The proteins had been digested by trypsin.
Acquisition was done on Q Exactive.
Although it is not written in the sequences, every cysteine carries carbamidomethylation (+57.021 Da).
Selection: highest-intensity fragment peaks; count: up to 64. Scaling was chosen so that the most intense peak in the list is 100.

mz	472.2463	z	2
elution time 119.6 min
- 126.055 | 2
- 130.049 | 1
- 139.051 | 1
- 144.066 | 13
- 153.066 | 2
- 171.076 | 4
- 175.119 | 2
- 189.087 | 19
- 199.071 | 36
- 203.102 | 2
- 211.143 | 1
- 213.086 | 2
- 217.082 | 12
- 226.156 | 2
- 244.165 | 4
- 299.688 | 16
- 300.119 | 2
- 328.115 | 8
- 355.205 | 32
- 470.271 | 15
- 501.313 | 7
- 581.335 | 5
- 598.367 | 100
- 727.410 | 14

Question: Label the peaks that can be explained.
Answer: {"y2": 244.17, "y4": 501.31, "y5": 598.37, "y5(2+)": 299.69, "y6": 727.41, "b2": 217.08, "y2-18": 226.16, "y5-17": 581.34, "y6-18(2+)": 355.21, "b2-18": 199.07, "b3-18": 328.12, "a2": 189.09}

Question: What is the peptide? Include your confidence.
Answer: DTEPTRPK
Probability: 0.95

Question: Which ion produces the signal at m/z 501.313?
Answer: Ion: y4. m/z: 501.313. Corresponds to the last 4 residues (TRPK), charge 1+.

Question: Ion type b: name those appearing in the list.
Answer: b2.

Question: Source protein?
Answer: Collagen alpha-1(XII) chain (COL12A1, Q99715), residues 1512 to 1519.

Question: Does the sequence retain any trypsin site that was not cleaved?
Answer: No.